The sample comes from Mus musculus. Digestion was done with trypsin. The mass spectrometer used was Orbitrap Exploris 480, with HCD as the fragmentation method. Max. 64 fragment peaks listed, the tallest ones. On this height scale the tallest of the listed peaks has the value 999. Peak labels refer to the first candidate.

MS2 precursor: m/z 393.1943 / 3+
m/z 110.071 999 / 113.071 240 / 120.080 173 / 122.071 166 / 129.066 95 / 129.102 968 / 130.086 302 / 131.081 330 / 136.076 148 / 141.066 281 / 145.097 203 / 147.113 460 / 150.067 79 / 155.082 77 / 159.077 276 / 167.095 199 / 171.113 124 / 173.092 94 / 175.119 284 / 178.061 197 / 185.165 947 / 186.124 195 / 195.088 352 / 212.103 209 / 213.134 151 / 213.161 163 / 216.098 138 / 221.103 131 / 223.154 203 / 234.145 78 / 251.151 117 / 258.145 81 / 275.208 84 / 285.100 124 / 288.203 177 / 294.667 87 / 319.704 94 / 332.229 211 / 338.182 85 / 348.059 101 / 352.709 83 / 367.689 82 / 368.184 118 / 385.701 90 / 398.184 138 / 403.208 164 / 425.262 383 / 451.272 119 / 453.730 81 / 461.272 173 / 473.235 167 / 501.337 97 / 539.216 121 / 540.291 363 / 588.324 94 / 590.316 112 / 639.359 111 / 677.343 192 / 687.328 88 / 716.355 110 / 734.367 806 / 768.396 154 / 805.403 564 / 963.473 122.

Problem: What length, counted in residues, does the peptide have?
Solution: Length: 10 residues.

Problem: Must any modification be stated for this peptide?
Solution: Modifications to report: none.

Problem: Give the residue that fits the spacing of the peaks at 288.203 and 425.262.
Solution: It works out to 137.059, which fits histidine (H) (residue mass 137.059).

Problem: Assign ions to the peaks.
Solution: 175.119 y(1) +R | 288.203 y(2) +L | 425.262 y(3) +H | 213.134 y(3) 2+ | 540.291 y(4) +D | 639.359 y(5) +V | 768.396 y(6) +E | 195.088 b(2) +GH | 539.216 b(5) +SQE | 167.095 a(2) | 110.071 imm(H)

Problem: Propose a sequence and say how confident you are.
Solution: GHSQEVDHLR - 0.99
Another precursor seems to contribute: VLGTAGSEEGKK [z=3] - 147.113 y(1) | 213.161 b(2) | 275.208 y(2) | 332.229 y(3) | 461.272 y(4) | 590.316 y(5) | 677.343 y(6) | 734.367 y(7) | 805.403 y(8) | 963.473 y(10)